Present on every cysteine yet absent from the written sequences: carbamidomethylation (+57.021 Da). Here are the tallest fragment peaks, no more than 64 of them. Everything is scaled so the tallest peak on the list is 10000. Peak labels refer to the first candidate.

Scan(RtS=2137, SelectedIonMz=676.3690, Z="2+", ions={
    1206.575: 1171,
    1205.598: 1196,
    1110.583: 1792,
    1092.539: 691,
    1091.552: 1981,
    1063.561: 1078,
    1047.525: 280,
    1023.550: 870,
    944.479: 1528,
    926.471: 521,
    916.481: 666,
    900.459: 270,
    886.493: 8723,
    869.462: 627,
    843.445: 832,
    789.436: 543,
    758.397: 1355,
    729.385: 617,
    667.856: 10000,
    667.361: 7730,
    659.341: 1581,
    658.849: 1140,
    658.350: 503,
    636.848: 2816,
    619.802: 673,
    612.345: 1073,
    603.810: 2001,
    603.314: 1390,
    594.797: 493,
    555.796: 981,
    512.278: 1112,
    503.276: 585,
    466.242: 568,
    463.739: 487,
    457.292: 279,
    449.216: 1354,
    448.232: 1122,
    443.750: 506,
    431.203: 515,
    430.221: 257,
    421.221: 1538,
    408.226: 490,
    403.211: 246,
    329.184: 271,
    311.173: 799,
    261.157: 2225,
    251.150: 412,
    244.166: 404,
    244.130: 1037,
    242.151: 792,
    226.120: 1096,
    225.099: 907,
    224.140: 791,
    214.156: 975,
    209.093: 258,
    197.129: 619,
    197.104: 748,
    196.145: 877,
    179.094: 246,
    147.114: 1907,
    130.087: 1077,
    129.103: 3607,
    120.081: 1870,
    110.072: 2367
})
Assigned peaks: [(147.114, "y1 +K"), (457.292, "y4 +GPR"), (789.436, "y7 +ANF"), (886.493, "y8 +P"), (443.750, "y8^2+"), (1023.550, "y9 +H"), (512.278, "y9^2+"), (1110.583, "y10 +S"), (555.796, "y10^2+"), (612.345, "y11^2+ +L"), (242.151, "b2 +QL"), (329.184, "b3 +S"), (466.242, "b4 +H"), (448.232, "b8^2+"), (603.314, "b11^2+ +GPR"), (129.103, "y1-H2O"), (130.087, "y1-NH3"), (869.462, "y8-NH3"), (224.140, "b2-H2O"), (311.173, "b3-H2O"), (449.216, "b4-NH3"), (594.797, "b11-NH3^2+"), (214.156, "a2"), (667.361, "prec-H2O^2+"), (667.856, "prec-NH3^2+"), (197.104, "internal SH-CO"), (225.099, "internal SH"), (110.072, "imm H"), (120.081, "imm F")]
Interpretation: QLSHPANFGPRK
Posterior probability: 99%
Also possible: nothing close
Modified residues: none; Precursor mass error: +5.8 ppm; Cleavages seen: 7 of 11; From protein: Small ribosomal subunit protein mS25 (MRPS25, P82663); Protein positions: 122-133; Protein's organism: Homo sapiens

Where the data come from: The sample analysed here came from Homo sapiens. Conditions of this sample: method: Q Exactive, LC-MS/MS. The enzyme used for digestion was trypsin. MS/MS fragmentation: HCD.